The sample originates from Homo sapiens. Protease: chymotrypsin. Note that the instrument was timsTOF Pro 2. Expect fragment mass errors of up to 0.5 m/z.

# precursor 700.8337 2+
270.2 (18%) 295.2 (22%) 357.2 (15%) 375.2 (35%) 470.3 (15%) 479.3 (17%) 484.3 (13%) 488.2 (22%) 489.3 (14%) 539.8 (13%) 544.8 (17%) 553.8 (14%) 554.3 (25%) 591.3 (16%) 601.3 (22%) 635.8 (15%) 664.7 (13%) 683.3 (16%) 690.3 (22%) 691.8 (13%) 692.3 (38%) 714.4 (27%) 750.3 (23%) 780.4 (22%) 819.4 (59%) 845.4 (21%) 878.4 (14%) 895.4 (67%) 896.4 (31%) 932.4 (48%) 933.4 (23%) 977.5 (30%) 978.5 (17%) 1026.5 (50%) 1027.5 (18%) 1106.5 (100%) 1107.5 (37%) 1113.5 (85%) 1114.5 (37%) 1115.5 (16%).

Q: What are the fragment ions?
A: 270.2 [b3-H2O] | 295.2 [y2] | 357.2 [b4-H2O] | 375.2 [b4] | 488.2 [b5-H2O] | 553.8 [b10^2] | 691.8 [precursor-H2O^2] | 750.3 [b7] | 780.4 [y6] | 878.4 [b8] | 895.4 [y7] | 896.4 [y7+i] | 977.5 [b9] | 978.5 [b9+i] | 1026.5 [y8] | 1027.5 [y8+i] | 1106.5 [b10] | 1107.5 [b10+i] | 1113.5 [y9] | 1114.5 [y9+i]

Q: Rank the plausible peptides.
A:
1. SSLSMDEKVELY (99%)

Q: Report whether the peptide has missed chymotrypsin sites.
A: Missed cleavage count: 2; located after L3 and L11.